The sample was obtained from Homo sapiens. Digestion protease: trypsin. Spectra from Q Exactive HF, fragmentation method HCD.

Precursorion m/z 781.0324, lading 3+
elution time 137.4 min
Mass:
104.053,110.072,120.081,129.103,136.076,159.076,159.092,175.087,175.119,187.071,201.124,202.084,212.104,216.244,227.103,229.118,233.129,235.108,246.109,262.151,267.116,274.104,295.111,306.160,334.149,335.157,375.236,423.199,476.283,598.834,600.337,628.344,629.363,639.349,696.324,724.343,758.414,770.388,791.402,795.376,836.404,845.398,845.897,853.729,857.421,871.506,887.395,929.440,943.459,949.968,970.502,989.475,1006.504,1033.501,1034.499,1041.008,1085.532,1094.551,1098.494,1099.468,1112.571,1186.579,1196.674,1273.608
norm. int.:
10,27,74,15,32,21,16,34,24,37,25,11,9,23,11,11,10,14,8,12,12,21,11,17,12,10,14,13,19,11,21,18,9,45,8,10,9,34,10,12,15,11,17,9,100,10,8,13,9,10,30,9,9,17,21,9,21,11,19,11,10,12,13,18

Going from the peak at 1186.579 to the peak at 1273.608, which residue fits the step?
The gap equals 87.029 and corresponds to serine (S), which has a residue mass of 87.032.

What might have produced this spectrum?
#1 DASPGGPGGPGFASTDISMYTLSR | almost certain

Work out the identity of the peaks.
y7 = 857.42, F immonium = 120.08, y5 = 639.35, b2 = 187.07, y6 = 770.39, Y immonium = 136.08, y8 = 970.50, int. IS = 201.12, y1 = 175.12, y9 = 1085.53, y21(2+) = 1034.50, a2 = 159.08, b3 = 274.10, y4 = 476.28, y11 = 1273.61, y3 = 375.24, int. PGGPGG = 423.20, y2 = 262.15, y10 = 1186.58, int. MY-CO = 267.12, int. MY = 295.11, int. DI = 229.12, M immonium = 104.05, int. PGG = 212.10, a3 = 246.11

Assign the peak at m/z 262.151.
Assignment for m/z 262.151: y2, i.e. the last 2 residues (SR), charge 1+.